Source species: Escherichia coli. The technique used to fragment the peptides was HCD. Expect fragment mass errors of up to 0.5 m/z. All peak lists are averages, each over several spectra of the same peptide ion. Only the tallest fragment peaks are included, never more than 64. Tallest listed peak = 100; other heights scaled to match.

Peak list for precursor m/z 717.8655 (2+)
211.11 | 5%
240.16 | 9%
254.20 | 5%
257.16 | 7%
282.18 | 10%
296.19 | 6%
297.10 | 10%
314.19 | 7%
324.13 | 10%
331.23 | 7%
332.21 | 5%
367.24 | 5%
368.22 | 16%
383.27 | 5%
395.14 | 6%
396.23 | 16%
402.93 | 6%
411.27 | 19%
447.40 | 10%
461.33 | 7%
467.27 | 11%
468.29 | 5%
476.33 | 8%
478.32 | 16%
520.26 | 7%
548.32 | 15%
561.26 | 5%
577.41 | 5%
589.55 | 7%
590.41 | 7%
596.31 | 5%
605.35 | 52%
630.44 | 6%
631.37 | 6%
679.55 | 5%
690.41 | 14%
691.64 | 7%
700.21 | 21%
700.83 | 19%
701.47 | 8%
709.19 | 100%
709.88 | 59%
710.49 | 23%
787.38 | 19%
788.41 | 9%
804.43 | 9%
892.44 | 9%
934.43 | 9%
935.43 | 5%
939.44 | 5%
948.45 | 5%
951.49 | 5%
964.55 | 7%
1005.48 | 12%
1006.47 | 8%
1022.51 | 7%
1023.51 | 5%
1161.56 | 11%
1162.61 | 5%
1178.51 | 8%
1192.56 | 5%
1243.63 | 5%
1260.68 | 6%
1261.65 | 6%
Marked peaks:
331.23 y(2) +RR
478.32 y(3) +F
804.43 y(6) +PND
402.93 y(6)^2
951.49 y(7) +F
476.33 y(7)^2
1022.51 y(8) +A
561.26 y(9)^2 +V
1178.51 y(10) +G
257.16 b(2) +QQ
631.37 b(6)
1260.68 b(11)
461.33 y(3)-17
690.41 y(5)-17
787.38 y(6)-17
934.43 y(7)-17
1005.48 y(8)-17
1161.56 y(10)-17
240.16 b(2)-17
296.19 b(3)-18
297.10 b(3)-17
395.14 b(4)-18
396.23 b(4)-17
467.27 b(5)-17
710.49 b(7)-18
939.44 b(9)-18
1243.63 b(11)-17
709.19 p-18^2
788.41 y(6)-17 M+1
935.43 y(7)-17 M+1
1006.47 y(8)-17 M+1
1023.51 y(8) M+1
1162.61 y(10)-17 M+1
1261.65 b(11) M+1
Best hit: QQGVAFPNDFRR
Confidence: very high
Modifications: none; Molecular formula: C63H95N21O18; Calculated monoisotopic mass: 1433.7164 Da; Bonds covered: 8 of 11; From protein: Lysine--tRNA ligase, heat inducible (lysU, P0A8N5); Organism: Escherichia coli